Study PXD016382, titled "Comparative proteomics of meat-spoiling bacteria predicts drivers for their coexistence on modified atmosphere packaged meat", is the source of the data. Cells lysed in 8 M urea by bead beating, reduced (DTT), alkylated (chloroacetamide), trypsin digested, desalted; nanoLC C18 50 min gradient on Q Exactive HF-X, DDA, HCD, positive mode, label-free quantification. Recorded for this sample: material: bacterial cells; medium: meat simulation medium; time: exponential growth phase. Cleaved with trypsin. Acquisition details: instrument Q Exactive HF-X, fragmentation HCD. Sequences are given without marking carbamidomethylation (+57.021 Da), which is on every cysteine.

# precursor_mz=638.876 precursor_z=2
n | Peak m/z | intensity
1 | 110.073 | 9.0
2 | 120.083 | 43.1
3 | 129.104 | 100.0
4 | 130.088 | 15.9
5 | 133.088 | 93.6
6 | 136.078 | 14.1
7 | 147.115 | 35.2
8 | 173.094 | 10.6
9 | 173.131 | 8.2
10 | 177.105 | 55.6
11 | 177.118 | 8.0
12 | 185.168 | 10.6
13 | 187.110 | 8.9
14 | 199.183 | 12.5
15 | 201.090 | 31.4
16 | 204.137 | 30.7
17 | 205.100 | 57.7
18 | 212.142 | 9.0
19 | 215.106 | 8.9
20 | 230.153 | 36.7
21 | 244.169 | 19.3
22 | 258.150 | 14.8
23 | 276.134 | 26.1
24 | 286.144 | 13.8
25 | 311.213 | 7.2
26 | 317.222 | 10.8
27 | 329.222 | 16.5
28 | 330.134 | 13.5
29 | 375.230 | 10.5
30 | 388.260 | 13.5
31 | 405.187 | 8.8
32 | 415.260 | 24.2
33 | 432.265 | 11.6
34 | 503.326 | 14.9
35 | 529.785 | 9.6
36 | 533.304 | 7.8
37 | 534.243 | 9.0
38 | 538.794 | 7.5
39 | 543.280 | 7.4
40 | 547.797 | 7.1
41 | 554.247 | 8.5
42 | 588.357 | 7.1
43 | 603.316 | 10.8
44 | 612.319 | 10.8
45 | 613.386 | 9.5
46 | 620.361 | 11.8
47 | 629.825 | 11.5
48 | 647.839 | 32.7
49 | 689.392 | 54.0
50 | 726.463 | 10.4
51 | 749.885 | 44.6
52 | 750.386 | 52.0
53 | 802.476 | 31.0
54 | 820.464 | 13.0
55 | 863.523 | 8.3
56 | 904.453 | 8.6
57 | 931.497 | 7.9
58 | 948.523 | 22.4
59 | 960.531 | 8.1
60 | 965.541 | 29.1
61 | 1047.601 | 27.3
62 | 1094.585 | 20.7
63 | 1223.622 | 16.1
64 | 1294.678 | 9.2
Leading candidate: TKVQDAFVAIGK (0.99)
Monoisotopic mass: 1275.7187 Da
Share of listed intensity explained: 31%
Backbone bonds with an ion: 8 of 11
Source protein: Phosphate/phosphite/phosphonate ABC transporter substrate-binding protein (RAK27_02665, A0AAW9JMC6)
Order not fixed by the main ion series: D5-V8
What each peak is:
120.083: immonium F
129.104: y1-H2O
130.088: y1-NH3
147.115: y1
187.110: y2-NH3
204.137: y2
212.142: b2-H2O
230.153: b2
311.213: b3-H2O
317.222: y3
329.222: b3
388.260: y4
588.357: y11^2+
820.464: y8
931.497: y9-NH3
948.523: y9
960.531: b9
1047.601: y10